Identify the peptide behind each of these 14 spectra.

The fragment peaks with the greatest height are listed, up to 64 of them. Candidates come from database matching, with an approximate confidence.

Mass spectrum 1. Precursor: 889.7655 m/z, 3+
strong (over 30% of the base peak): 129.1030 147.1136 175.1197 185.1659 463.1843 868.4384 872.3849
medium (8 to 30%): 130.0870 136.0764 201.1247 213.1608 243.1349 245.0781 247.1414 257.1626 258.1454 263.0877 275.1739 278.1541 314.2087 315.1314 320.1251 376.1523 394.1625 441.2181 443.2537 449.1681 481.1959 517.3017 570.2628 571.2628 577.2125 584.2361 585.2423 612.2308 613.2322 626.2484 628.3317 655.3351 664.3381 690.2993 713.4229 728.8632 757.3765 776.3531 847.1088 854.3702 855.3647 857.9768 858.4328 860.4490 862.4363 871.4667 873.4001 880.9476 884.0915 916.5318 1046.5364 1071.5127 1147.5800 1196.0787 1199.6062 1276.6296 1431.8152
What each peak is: 147.1136 y1; 275.1739 y2; 517.3017 y4; 664.3381 y5; 213.1608 b2; 443.2537 b4; 1071.5127 b9; 1199.6062 b10; 728.8632 b12++; 129.1030 y1-H2O; 130.0870 y1-NH3; 257.1626 y2-H2O; 258.1454 y2-NH3; 713.4229 y6-CH4SO; 1046.5364 y8-CH4SO; 1276.6296 y10-CH4SO; 655.3351 b11-H2O++; 185.1659 a2; 314.2087 a3; 868.4384 precursor-CH4SO+++; 884.0915 precursor-NH3+++
Best candidate: VIETNRENDKQETWM(ox)LM(ox)ELQK [fairly high, 90%]
Mods: oxidation on M15 and oxidation on M17
Molecular formula: C112H183N31O40S2
Monoisotopic mass: 2666.2680 Da
Mass error: +2.5 ppm
Measured neutral mass: 2666.275 Da

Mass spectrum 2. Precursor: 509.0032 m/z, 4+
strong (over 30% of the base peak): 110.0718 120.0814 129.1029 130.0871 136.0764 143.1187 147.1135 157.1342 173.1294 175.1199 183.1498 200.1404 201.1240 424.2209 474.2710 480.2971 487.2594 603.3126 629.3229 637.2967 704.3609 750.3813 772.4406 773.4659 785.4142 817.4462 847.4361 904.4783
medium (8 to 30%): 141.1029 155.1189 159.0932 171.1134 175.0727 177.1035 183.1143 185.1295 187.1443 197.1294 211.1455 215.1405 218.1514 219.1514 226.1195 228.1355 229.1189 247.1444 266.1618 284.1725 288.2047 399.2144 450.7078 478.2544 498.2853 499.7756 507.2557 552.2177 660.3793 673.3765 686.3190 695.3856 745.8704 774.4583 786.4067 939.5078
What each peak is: 147.1135 y1; 284.1725 y2; 480.2971 y4; 695.3856 y6; 939.5078 y8; 745.8704 y13++; 228.1355 b2; 129.1029 y1-H2O; 130.0871 y1-NH3; 266.1618 y2-H2O; 200.1404 a2; 110.0718 imm. H; 120.0814 imm. F
Best candidate: NLDSLGNEHNPFSQPVHK [fairly high, 90%]
Mods: none
Molecular formula: C88H133N27O29
Monoisotopic mass: 2031.9763 Da
Mass error: +3.7 ppm
Measured neutral mass: 2031.984 Da

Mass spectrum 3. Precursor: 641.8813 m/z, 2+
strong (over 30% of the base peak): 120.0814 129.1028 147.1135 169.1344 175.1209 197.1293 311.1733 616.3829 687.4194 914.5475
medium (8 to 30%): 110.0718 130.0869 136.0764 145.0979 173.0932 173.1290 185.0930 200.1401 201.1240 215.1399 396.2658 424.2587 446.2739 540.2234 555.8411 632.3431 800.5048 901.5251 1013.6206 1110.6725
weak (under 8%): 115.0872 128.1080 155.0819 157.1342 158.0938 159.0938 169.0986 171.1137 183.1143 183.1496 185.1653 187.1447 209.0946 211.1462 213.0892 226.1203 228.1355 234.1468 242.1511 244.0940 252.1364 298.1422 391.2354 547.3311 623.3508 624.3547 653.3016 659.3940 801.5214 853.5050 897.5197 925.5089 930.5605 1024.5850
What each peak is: 175.1209 y1; 446.2739 y4; 616.3829 y6; 687.4194 y7; 800.5048 y8; 914.5475 y9; 1013.6206 y10; 1110.6725 y11; 555.8411 y11++; 173.0932 b2; 158.0938 y1-NH3; 897.5197 y9-NH3; 547.3311 y11-NH3++; 155.0819 b2-H2O; 252.1364 b3-H2O; 145.0979 a2; 242.1511 a3; 311.1733 internal PVN; 424.2587 internal PVNL
Best candidate: ATPVNLAGLATVR [high, 99%]
Mods: none
Molecular formula: C56H99N17O17
Monoisotopic mass: 1281.7405 Da
Mass error: +5.9 ppm
Measured neutral mass: 1281.748 Da

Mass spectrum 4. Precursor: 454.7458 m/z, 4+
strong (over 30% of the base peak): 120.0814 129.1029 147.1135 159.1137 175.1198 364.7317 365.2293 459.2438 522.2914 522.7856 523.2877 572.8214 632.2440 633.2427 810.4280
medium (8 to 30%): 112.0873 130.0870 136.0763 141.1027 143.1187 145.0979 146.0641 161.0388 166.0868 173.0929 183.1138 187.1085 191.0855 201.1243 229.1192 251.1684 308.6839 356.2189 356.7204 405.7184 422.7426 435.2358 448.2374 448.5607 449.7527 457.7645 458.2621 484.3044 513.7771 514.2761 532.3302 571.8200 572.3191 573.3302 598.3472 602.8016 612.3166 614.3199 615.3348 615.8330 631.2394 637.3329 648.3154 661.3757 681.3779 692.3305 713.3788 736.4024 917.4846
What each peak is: 147.1135 y1; 692.3305 y6; 917.4846 y8; 459.2438 y8++; 614.3199 b6; 713.3788 b7; 129.1029 y1-H2O; 130.0870 y1-NH3
Best candidate: VKGDVDVSVPKVEGEMK [fairly high, 90%]
Mods: none
Molecular formula: C78H134N20O27S
Monoisotopic mass: 1814.9448 Da
Mass error: +5.1 ppm
Measured neutral mass: 1814.954 Da

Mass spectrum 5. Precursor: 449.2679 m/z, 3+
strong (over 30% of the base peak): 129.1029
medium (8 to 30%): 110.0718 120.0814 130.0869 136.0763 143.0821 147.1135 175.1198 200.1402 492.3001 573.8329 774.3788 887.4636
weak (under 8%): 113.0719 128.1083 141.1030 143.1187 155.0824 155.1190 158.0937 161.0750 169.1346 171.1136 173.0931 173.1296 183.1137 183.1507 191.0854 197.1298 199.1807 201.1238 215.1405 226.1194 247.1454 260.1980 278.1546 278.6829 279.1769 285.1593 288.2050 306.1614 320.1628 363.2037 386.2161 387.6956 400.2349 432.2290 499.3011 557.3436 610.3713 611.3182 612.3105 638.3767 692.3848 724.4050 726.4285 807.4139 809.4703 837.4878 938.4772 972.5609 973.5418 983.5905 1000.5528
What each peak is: 147.1135 y1; 260.1980 y2; 983.5905 y8; 492.3001 y8++; 573.8329 y9++; 200.1402 b2; 363.2037 b3; 129.1029 y1-H2O; 130.0869 y1-NH3; 183.1137 b2-NH3; 611.3182 internal PIRED; 724.4050 internal PIREDL; 136.0763 imm. Y
Best candidate: AKYPIREDLLK [fairly high, 90%]
Mods: none
Molecular formula: C62H104N16O17
Monoisotopic mass: 1344.7765 Da
Mass error: +4.0 ppm
Measured neutral mass: 1344.782 Da

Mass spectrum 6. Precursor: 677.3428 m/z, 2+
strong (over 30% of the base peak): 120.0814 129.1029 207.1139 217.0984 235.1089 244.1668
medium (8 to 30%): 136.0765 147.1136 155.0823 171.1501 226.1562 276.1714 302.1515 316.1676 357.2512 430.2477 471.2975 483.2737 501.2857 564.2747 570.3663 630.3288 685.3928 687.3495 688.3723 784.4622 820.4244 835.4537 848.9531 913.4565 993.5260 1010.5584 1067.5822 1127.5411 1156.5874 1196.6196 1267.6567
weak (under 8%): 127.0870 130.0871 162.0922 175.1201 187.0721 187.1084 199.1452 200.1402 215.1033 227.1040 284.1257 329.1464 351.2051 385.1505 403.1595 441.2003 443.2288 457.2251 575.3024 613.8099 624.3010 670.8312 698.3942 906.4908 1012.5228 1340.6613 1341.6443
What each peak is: 147.1136 y1; 351.2051 y3; 624.3010 y6; 820.4244 y8; 187.0721 b2; 129.1029 y1-H2O; 130.0871 y1-NH3; 276.1714 y2-H2O; 575.3024 y11-H2O++; 403.1595 b4-H2O; 120.0814 imm. F
Best candidate: EGFSIPVSADGFK [fairly high, 90%]
Mods: none
Molecular formula: C62H92N14O20
Monoisotopic mass: 1352.6612 Da
Mass error: +7.2 ppm
Measured neutral mass: 1352.671 Da

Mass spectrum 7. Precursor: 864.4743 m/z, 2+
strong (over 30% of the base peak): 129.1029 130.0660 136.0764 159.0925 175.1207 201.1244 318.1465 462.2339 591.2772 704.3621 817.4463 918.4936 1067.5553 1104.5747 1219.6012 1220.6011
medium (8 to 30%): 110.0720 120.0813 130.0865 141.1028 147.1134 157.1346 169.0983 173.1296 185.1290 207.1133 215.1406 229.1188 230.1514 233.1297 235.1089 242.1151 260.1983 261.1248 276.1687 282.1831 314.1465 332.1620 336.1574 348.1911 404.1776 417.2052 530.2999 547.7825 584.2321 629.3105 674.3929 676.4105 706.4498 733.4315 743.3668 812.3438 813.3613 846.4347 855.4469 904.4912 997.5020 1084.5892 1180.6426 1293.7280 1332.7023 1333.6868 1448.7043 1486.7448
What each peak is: 147.1134 y1; 260.1983 y2; 676.4105 y6; 733.4315 y7; 904.4912 y9; 1067.5553 y10; 1180.6426 y11; 1293.7280 y12; 235.1089 b2; 336.1574 b3; 129.1029 y1-H2O; 130.0865 y1-NH3; 318.1465 b3-H2O; 530.2999 b5-H2O; 207.1133 a2; 136.0764 imm. Y
Best candidate: AYTVLLYGNGPGYVLK [high, 99%]
Mods: none
Molecular formula: C83H126N18O22
Monoisotopic mass: 1726.9294 Da
Mass error: +2.7 ppm
Measured neutral mass: 1726.934 Da

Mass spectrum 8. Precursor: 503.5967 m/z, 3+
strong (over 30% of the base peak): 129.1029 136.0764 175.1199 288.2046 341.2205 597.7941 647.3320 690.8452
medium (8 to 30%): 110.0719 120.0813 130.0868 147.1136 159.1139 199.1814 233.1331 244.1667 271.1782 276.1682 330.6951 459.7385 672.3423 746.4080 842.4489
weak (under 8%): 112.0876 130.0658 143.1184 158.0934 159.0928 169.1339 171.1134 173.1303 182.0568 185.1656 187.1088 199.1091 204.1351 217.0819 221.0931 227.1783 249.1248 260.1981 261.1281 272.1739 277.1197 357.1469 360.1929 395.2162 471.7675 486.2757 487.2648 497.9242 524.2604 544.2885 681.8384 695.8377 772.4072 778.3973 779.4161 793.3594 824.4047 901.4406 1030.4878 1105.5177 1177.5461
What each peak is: 175.1199 y1; 276.1682 y2; 330.6951 y5++; 395.2162 y6++; 459.7385 y7++; 524.2604 y8++; 597.7941 y9++; 647.3320 y10++; 690.8452 y11++; 158.0934 y1-NH3; 544.2885 y4-NH3; 901.4406 y7-NH3; 1030.4878 y8-NH3; 1177.5461 y9-NH3; 681.8384 y11-H2O++; 199.1091 b2-NH3; 497.9242 precursor-NH3+++; 159.1139 internal SV-CO; 187.1088 internal SV; 249.1248 internal FE-CO; 277.1197 internal FE; 112.0876 imm. R-NH3; 120.0813 imm. F
Best candidate: KSVFEEEVRETR [high, 99%]
Mods: none
Molecular formula: C64H105N19O23
Monoisotopic mass: 1507.7631 Da
Mass error: +3.4 ppm
Measured neutral mass: 1507.768 Da

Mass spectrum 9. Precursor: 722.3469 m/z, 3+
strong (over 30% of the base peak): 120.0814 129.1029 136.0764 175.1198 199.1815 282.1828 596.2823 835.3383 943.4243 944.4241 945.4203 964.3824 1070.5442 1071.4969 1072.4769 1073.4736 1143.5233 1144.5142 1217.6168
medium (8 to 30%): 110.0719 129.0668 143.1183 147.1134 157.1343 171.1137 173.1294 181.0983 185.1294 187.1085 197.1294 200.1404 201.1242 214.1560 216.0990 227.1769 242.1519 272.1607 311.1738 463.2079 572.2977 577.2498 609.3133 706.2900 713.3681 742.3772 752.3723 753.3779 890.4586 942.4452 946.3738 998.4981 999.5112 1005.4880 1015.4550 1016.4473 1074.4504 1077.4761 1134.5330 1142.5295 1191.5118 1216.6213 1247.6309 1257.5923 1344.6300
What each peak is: 175.1198 y1; 463.2079 y3; 577.2498 y4; 706.2900 y5; 835.3383 y6; 964.3824 y7; 1077.4761 y8; 1191.5118 y9; 242.1519 b2; 946.3738 y7-H2O; 311.1738 b3-H2O; 742.3772 b8-H2O; 1070.5442 b11-H2O; 214.1560 a2; 272.1607 internal TGL
Best candidate: QLSSSVTGLTNIEEENC(cam)QR [high, 99%]
Mods: carbamidomethylation on C17
Molecular formula: C86H145N27O36S
Monoisotopic mass: 2164.0066 Da
Mass error: +5.7 ppm
Measured neutral mass: 2164.019 Da

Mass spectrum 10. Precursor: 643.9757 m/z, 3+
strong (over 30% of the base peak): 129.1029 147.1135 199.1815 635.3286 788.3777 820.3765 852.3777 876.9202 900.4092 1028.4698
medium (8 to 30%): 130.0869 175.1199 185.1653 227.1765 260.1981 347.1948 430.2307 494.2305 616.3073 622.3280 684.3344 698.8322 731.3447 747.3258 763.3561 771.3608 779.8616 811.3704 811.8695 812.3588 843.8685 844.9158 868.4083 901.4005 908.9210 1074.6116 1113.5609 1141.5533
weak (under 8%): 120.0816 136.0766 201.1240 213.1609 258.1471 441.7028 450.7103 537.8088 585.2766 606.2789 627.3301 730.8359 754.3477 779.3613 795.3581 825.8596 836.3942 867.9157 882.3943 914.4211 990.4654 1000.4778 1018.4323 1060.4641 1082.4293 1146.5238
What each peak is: 147.1135 y1; 347.1948 y3; 494.2305 y4; 622.3280 y5; 730.8359 y11++; 795.3581 y12++; 852.3777 y13++; 908.9210 y14++; 606.2789 y14+++; 227.1765 b2; 129.1029 y1-H2O; 130.0869 y1-NH3; 258.1471 y2-H2O; 430.2307 y4-CH4SO; 698.8322 y11-CH4SO++; 763.3561 y12-CH4SO++; 820.3765 y13-CH4SO++; 843.8685 y13-NH3++; 876.9202 y14-CH4SO++; 900.4092 y14-NH3++; 199.1815 a2; 136.0766 imm. Y
Best candidate: ILNEM(ox)RDQYEKM(ox)AEK [high, 99%]
Mods: oxidation on M5 and oxidation on M12
Molecular formula: C80H132N22O29S2
Monoisotopic mass: 1928.8972 Da
Mass error: +4.2 ppm
Measured neutral mass: 1928.905 Da

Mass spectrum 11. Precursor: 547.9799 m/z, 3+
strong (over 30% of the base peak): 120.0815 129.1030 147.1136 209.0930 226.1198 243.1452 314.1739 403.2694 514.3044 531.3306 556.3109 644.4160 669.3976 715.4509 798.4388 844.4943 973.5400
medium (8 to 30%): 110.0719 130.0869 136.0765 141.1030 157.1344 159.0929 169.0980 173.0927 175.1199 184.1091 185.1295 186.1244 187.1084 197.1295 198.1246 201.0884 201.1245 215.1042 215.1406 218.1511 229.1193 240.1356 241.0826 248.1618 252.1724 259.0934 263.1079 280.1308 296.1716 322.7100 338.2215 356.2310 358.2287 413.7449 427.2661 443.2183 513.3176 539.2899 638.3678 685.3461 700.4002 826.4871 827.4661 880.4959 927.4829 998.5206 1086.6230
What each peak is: 147.1136 y1; 844.4943 y7; 973.5400 y8; 1086.6230 y9; 356.2310 b3; 427.2661 b4; 556.3109 b5; 669.3976 b6; 798.4388 b7; 129.1030 y1-H2O; 130.0869 y1-NH3; 826.4871 y7-H2O; 827.4661 y7-NH3; 413.7449 y7-H2O++; 338.2215 b3-H2O; 539.2899 b5-NH3; 314.1739 internal AEI; 443.2183 internal AEIE
Best candidate: LNKAEIEQSQRVVK [fairly high, 90%]
Mods: none
Molecular formula: C70H124N22O23
Monoisotopic mass: 1640.9210 Da
Mass error: -1.9 ppm
Measured neutral mass: 1640.918 Da

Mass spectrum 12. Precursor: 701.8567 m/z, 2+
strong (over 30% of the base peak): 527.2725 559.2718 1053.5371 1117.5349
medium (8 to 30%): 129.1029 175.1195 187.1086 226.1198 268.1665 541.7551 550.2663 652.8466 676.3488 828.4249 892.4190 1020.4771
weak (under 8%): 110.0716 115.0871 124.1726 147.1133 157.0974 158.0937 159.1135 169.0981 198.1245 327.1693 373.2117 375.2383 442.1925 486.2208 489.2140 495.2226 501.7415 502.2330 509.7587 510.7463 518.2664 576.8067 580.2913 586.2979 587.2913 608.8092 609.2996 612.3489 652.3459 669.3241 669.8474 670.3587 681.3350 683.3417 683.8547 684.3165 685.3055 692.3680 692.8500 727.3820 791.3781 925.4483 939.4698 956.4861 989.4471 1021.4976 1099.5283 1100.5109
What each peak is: 147.1133 y1; 373.2117 y3; 676.3488 y5; 791.3781 y6; 892.4190 y7; 1020.4771 y8; 510.7463 y8++; 1117.5349 y9; 559.2718 y9++; 608.8092 y10++; 187.1086 b2; 129.1029 y1-H2O; 612.3489 y5-CH4SO; 727.3820 y6-CH4SO; 828.4249 y7-CH4SO; 956.4861 y8-CH4SO; 501.7415 y8-H2O++; 502.2330 y8-NH3++; 1053.5371 y9-CH4SO; 1099.5283 y9-H2O; 1100.5109 y9-NH3; 527.2725 y9-CH4SO++; 550.2663 y9-H2O++; 576.8067 y10-CH4SO++; 169.0981 b2-H2O; 268.1665 b3-H2O; 159.1135 a2; 692.8500 precursor-H2O++; 198.1245 internal PQ-CO; 226.1198 internal PQ; 327.1693 internal PQT; 442.1925 internal PQTD
Best candidate: VSVPQTDM(ox)RPEK [high, 99%]
Mods: oxidation on M8
Molecular formula: C58H99N17O21S
Monoisotopic mass: 1401.6922 Da
Mass error: +4.7 ppm
Measured neutral mass: 1401.699 Da

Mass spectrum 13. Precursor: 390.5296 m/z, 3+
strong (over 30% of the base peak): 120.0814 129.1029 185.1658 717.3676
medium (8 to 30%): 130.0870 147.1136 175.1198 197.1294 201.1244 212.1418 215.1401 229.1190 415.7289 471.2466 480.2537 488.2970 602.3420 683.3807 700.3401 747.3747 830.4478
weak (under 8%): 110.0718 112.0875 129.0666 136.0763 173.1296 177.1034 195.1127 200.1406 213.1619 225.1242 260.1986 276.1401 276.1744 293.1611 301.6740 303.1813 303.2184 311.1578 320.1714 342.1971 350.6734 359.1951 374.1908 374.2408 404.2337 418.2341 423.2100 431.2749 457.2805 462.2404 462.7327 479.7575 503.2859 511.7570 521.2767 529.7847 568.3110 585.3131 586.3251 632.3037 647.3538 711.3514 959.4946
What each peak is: 147.1136 y1; 260.1986 y2; 374.2408 y3; 521.2767 y4; 747.3747 y6; 374.1908 y6++; 511.7570 y8++; 276.1744 b2; 423.2100 b3; 129.1029 y1-H2O; 130.0870 y1-NH3; 457.2805 y4-CH4SO; 586.3251 y5-CH4SO; 683.3807 y6-CH4SO; 479.7575 y8-CH4SO++; 120.0814 imm. F
Best candidate: FKM(ox)PEM(ox)NIK [high, 99%]
Mods: oxidation on M3 and oxidation on M6
Molecular formula: C51H84N12O15S2
Monoisotopic mass: 1168.5621 Da
Mass error: +4.2 ppm
Measured neutral mass: 1168.567 Da

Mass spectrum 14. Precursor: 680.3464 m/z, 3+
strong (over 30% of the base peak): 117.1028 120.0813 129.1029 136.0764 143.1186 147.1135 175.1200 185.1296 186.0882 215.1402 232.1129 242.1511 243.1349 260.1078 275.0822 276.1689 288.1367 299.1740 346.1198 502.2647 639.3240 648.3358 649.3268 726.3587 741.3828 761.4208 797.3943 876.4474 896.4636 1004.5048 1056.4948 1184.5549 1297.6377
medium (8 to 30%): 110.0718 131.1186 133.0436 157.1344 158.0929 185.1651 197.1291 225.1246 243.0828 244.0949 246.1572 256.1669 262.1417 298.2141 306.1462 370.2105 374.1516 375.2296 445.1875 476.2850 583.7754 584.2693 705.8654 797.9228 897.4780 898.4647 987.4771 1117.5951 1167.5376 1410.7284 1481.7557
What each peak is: 175.1200 y1; 276.1689 y2; 502.2647 y4; 639.3240 y5; 726.3587 y6; 797.3943 y7; 896.4636 y8; 1056.4948 y9; 1184.5549 y10; 1297.6377 y11; 649.3268 y11++; 1410.7284 y12; 705.8654 y12++; 1481.7557 y13; 741.3828 y13++; 797.9228 y14++; 260.1078 b2; 374.1516 b3; 445.1875 b4; 158.0929 y1-NH3; 1167.5376 y10-NH3; 583.7754 y10-H2O++; 584.2693 y10-NH3++; 232.1129 a2; 157.1344 internal AL-CO; 185.1296 internal AL; 186.0882 internal NA; 242.1511 internal LQ; 256.1669 internal ALA; 275.0822 internal C(cam)N; 298.2141 internal LAL; 299.1740 internal NAL; 346.1198 internal C(cam)NA; 370.2105 internal NALA; 110.0718 imm. H; 133.0436 imm. C(cam)
Best candidate: VC(cam)NALALLQC(cam)VASHPETR [high, 99%]
Mods: carbamidomethylation on C2 and carbamidomethylation on C10
Molecular formula: C85H143N27O27S2
Monoisotopic mass: 2038.0088 Da
Mass error: +4.2 ppm
Measured neutral mass: 2038.017 Da

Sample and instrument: Material from Homo sapiens was analysed. The study asks how the expression level of the dominant keratin 14 R125P mutation, which causes epidermolysis bullosa simplex, reshapes the adhesome and matrisome. Integrin adhesion complexes were isolated from isogenic human keratinocyte lines expressing defined ratios of wild-type and mutant K14 and quantified by label-free spectral-count proteomics. Recorded for this sample: material: integrin adhesion complexes from keratinocytes; time: 72 h culture; extract: DTBP-crosslinked integrin adhesion complex isolation, in-gel trypsin digestion. Protease: trypsin. Tandem mass spectra were obtained on Q Exactive HF.